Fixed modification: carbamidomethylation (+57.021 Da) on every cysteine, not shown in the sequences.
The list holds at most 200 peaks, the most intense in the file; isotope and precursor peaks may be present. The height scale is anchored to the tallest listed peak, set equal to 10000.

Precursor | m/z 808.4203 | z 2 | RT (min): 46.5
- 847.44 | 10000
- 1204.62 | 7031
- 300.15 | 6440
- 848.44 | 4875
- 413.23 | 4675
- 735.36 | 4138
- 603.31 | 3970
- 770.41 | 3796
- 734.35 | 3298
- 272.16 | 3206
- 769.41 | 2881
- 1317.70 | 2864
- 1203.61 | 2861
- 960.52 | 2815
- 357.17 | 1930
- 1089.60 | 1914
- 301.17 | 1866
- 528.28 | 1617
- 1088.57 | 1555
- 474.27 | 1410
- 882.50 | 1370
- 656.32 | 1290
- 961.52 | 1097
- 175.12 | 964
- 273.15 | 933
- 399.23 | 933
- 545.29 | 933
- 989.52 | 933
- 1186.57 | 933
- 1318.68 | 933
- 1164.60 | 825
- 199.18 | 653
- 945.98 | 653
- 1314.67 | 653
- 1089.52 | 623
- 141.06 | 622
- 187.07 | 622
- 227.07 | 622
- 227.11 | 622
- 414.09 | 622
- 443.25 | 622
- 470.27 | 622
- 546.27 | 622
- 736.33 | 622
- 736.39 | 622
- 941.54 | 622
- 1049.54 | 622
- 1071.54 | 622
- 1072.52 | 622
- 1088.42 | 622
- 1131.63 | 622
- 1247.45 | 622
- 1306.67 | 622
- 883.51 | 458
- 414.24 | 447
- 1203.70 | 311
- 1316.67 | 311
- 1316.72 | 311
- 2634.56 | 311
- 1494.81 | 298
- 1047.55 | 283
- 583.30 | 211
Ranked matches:
  (ac)-SGLLDQILMEDIAR, almost certain, 99%
Modifications: acetylation on the N-terminus
Molecular formula: C69H118N18O24S
Calculated mass: 1614.8287 Da
Explained intensity: 57%
Bonds covered: 10 of 13
Residues whose order the peaks leave open: S1-G2, D11-A13
Explained peaks:
175.12 y1
187.07 b2
272.16 a3
300.15 b3
357.17 int. LDQ
413.23 b4
414.24 b4 13C
474.27 y4
603.31 y5
656.32 b6
734.35 y6
769.41 b7
847.44 y7
848.44 y7 13C
882.50 b8
883.51 b8 13C
960.52 y8
961.52 y8 13C
1071.54 y9-NH3
1088.57 y9
1186.57 y10-NH3
1203.61 y10
1316.67 y11

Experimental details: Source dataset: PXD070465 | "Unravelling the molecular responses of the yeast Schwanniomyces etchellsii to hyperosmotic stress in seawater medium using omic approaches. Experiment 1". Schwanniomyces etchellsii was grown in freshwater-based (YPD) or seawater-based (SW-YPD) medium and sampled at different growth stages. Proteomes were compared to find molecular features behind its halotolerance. Conditions of this sample: organism: Schwanniomyces etchellsii; strain: CECT 11406; material: yeast cells. The protease here was trypsin. Instrument used: TripleTOF 6600+.